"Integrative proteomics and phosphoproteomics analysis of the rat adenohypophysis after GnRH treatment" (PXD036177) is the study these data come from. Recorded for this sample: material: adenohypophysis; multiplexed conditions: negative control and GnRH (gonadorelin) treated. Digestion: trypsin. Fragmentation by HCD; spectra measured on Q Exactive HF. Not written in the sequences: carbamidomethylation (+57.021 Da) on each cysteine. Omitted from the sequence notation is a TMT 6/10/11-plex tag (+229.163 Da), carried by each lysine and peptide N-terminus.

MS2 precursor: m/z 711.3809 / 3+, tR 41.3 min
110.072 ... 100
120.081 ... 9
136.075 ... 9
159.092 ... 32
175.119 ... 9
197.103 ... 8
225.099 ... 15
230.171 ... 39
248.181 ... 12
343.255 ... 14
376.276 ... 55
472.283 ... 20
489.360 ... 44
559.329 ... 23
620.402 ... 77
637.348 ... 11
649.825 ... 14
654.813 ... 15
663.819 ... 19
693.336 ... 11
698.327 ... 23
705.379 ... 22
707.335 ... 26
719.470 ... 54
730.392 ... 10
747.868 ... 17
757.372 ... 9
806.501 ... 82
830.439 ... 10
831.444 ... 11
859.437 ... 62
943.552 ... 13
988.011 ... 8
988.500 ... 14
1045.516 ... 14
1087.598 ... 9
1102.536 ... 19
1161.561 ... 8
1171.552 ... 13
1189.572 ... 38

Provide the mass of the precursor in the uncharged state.
Take the m/z, subtract 1.00728, multiply what remains by 3, and you get 2131.121 Da.

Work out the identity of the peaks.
{"y1 +K": 376.28, "y2 +L": 489.36, "y3 +M": 620.40, "y4 +V": 719.47, "y5 +S": 806.50, "y6(2+) +H": 472.28, "y9(2+) +WGS": 637.35, "b1 +L": 343.26, "b3 +TD": 559.33, "b5 +NG": 730.39, "b6 +E": 859.44, "b7 +W": 1045.52, "b8 +G": 1102.54, "b9 +S": 1189.57, "b10(2+) +H": 663.82, "b11(2+) +S": 707.34, "b9-18": 1171.55, "b10-18(2+)": 654.81, "b11-18(2+)": 698.33, "b12-18(2+)": 747.87, "a6": 831.44, "prec-18(3+)": 705.38, "SH-28 internal": 197.10, "SH internal": 225.10, "imm. H": 110.07, "imm. W": 159.09, "tag ion": 230.17}

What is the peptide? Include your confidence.
LTDNGEWGSHSVMLK - 99%